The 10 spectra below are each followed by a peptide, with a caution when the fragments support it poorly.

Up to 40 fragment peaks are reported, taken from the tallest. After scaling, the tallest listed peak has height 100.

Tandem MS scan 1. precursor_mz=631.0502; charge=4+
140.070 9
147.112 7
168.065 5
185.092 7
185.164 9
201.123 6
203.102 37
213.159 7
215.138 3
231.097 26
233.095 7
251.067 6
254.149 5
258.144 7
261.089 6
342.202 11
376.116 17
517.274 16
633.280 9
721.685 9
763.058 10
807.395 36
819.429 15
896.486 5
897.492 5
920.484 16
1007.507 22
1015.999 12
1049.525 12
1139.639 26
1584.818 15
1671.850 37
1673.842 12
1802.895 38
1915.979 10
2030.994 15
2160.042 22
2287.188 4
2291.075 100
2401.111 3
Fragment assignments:
* 2291.08 = y20
* 1802.90 = y16
* 1671.85 = y15
* 203.10 = a2
* 231.10 = b2
* 1139.64 = y10
* 2160.04 = y19
* 376.12 = int. MED
* 1584.82 = y14
* 2030.99 = y18
* 1016.00 = y18 2+
* 1915.98 = y17
* 258.14 = y2-H2O
* 147.11 = y1
* 233.10 = int. EM-CO
* 261.09 = int. EM
Likeliest peptide: TEMEDLMSSKDDVGK[Methyl]SVHELEK
Confidence: unlikely
Other contenders: TEMEDLMSSKDDVGKSVHE[Methyl]LEK (unlikely)
Too few site-determining ions to place the modification firmly.

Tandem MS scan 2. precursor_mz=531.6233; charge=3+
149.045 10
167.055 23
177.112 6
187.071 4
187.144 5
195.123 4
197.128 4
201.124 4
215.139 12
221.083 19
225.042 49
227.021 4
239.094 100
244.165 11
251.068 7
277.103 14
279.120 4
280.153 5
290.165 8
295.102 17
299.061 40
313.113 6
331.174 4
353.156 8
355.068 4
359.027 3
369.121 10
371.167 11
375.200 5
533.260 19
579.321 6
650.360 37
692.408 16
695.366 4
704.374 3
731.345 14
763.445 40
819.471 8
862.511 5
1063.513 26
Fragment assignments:
* 763.45 = b7
* 650.36 = b6
* 692.41 = int. PIRPDI
* 731.35 = y6
* 371.17 = y3
* 353.16 = y3-H2O
* 579.32 = int. PIRPD
* 862.51 = b8
* 704.37 = y12-NH3 2+
Likeliest peptide: APIRPDIVNFVHTN
Confidence: likely
Other contenders: nothing close

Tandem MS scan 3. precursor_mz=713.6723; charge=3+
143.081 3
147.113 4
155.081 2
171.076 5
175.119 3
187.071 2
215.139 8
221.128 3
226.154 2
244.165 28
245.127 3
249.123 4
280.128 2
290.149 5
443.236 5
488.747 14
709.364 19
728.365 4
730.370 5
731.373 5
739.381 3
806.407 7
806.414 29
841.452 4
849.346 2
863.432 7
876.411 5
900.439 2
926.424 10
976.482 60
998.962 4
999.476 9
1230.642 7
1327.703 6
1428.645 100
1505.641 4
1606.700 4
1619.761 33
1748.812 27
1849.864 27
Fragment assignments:
* 1619.76 = y14
* 244.17 = y2
* 1849.86 = y16
* 1748.81 = y15
* 290.15 = b3
* 730.37 = y13 2+
* 998.96 = y17 2+
* 147.11 = y1
* 143.08 = b2
* 226.15 = y2-H2O
Likeliest peptide: AAFTEC[Carbamidomethyl]C[Carbamidomethyl]QAADKAAC[Propionamide]LLPK
Confidence: unlikely
Other contenders: nothing close

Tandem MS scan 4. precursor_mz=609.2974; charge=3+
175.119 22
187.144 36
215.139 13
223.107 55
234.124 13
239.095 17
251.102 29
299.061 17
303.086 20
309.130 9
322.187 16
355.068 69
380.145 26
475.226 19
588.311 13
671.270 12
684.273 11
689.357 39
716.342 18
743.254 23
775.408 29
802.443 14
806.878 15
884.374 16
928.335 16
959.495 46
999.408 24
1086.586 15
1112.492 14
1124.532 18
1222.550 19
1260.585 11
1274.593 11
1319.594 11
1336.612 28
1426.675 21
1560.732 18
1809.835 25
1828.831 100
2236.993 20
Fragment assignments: nothing assigned
Likeliest peptide: unidentified

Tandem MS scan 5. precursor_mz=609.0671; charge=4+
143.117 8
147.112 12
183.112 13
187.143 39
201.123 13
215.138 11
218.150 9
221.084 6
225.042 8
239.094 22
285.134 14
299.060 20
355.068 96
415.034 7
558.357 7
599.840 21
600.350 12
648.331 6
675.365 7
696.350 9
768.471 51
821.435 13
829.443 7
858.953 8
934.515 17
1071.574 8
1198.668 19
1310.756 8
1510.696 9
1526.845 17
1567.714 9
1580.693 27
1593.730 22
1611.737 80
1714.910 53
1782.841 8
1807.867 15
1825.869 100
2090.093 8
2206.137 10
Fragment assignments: nothing assigned
Likeliest peptide: no confident match

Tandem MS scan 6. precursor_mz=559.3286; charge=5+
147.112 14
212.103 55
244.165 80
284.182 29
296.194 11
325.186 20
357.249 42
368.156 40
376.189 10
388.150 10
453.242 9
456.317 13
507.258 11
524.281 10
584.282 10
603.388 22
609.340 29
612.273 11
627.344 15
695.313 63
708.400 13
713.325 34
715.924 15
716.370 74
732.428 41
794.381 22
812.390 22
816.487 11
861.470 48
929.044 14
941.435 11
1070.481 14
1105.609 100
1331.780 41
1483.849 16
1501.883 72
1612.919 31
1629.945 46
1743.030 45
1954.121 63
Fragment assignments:
* 1105.61 = y9
* 1501.88 = y13
* 1954.12 = y17
* 212.10 = int. PN
* 1629.95 = y14
* 1743.03 = y15
* 1331.78 = y11
* 1612.92 = y14-NH3
* 609.34 = b7-H2O
* 325.19 = int. LPN
* 715.92 = y12 2+
* 627.34 = b7
* 929.04 = y16 2+
* 147.11 = y1
* 708.40 = b8-H2O
* 296.19 = b3-H2O
* 524.28 = int. PNIQA
* 453.24 = int. PNIQ
Likeliest peptide: VTIAQGGVLPNIQAVLLPK[Methyl]KTESHHK
Confidence: unlikely
Other contenders: VTIAQGGVLPNIQAVLLPKK[Methyl]TESHHK (unlikely)
Too few site-determining ions to place the modification firmly.

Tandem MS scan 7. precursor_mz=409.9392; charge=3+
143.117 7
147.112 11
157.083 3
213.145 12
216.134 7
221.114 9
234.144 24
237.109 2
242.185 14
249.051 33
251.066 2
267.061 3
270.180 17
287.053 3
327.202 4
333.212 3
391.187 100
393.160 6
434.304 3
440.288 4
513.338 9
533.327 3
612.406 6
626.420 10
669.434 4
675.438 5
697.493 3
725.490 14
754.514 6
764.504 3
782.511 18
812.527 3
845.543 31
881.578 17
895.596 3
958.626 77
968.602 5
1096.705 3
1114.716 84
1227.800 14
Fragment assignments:
* 1114.72 = y10
* 234.14 = y2
* 782.51 = b7
* 1227.80 = precursor
* 242.19 = b2
* 147.11 = y1
* 143.12 = Imm-K(ac)
* 216.13 = y2-H2O
* 754.51 = a7
* 968.60 = y9-H2O
* 895.60 = b8
* 533.33 = y5
* 333.21 = y3
* 1096.71 = y10-H2O
* 764.50 = b7-H2O
Likeliest peptide: IKLGLK[Acetyl]SLVSK
Confidence: possible
Other contenders: IKLGIK[Acetyl]SLVSK (possible)
The sequence fits with Ile and with Leu.

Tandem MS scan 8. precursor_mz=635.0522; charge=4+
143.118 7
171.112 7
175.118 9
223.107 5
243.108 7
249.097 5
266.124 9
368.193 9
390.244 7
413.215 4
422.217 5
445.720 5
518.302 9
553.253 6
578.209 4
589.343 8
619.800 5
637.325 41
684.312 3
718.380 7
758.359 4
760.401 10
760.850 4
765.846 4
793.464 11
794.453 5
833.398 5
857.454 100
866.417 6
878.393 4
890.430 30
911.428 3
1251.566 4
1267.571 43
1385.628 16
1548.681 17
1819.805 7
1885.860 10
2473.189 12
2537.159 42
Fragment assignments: nothing assigned
Likeliest peptide: unassigned

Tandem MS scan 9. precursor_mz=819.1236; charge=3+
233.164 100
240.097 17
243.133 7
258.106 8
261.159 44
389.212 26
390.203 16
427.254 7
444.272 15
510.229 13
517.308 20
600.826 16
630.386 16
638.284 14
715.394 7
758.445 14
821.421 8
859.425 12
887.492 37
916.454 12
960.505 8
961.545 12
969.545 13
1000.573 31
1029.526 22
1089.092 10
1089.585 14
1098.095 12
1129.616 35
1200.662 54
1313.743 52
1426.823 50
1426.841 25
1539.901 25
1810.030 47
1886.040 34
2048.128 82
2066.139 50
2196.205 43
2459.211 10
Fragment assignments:
* 233.16 = a2
* 2048.13 = y18-H2O
* 1200.66 = y11
* 1313.74 = y12
* 1426.82 = y13
* 2066.14 = y18
* 1810.03 = y16
* 261.16 = b2
* 887.49 = y8
* 1129.62 = y10
* 1000.57 = y9
* 389.21 = y4
* 1539.90 = y14
* 1029.53 = b8
* 517.31 = y5
* 240.10 = int. EQ-H2O
* 390.20 = b3
* 630.39 = y6
* 600.83 = y11 2+
* 1089.59 = y19-NH3 2+
* 758.45 = y7
* 969.55 = y17 2+
* 916.45 = b7
* 1098.10 = y19 2+
* 1089.09 = y19-H2O 2+
* 258.11 = int. EQ
* 427.25 = int. LLAE
* 243.13 = int. LE
Likeliest peptide: FLEQQNK[Formyl]ILLAELEQLKGQGK
Confidence: probable
Other contenders: nothing close

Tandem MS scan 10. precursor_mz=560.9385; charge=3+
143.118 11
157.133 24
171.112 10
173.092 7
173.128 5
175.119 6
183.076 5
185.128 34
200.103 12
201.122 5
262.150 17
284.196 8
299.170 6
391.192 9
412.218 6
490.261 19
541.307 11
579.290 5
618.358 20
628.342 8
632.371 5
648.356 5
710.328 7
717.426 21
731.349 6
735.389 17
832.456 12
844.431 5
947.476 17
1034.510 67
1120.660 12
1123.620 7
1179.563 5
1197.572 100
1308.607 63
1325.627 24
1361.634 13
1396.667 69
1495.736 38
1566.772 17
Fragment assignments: nothing assigned
Likeliest peptide: no confident match

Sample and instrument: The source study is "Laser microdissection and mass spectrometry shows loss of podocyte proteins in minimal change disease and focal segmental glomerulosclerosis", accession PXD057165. Sample: Homo sapiens. Observational proteomic study comparing podocyte proteins in laser-microdissected glomeruli from kidney biopsies of adults with minimal change disease and primary focal segmental glomerulosclerosis against membranous nephropathy (proteinuric control) and time-zero kidney transplant biopsies (nonproteinuric control). Each case was processed and analysed separately by label-free LC-MS/MS. The digesting enzyme was trypsin. Note that the instrument was Q Exactive.